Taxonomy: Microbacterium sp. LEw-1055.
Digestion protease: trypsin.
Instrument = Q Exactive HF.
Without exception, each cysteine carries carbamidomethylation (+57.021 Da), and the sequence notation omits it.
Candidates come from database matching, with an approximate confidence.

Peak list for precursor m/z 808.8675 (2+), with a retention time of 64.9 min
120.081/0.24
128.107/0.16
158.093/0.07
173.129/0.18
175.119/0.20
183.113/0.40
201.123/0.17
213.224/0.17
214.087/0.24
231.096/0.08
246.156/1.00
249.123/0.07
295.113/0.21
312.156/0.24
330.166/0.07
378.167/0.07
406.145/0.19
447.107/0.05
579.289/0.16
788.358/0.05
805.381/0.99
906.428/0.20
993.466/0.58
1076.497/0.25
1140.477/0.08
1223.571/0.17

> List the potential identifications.
VTEFM[Oxidation]STPEFADAR (confidence 99%)

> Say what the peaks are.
[(246.156, "y2"), (805.381, "y7"), (993.466, "y9"), (183.113, "b2-H2O"), (1076.497, "y10-CH4SO"), (312.156, "b3-H2O"), (120.081, "imm F"), (295.113, "int FM[Oxidation]"), (906.428, "y8"), (175.119, "y1"), (173.129, "a2"), (201.123, "b2"), (1223.571, "y11-CH4SO"), (579.289, "y5"), (231.096, "int TE"), (378.167, "int TEF"), (158.093, "y1-NH3"), (330.166, "b3"), (788.358, "y7-NH3")]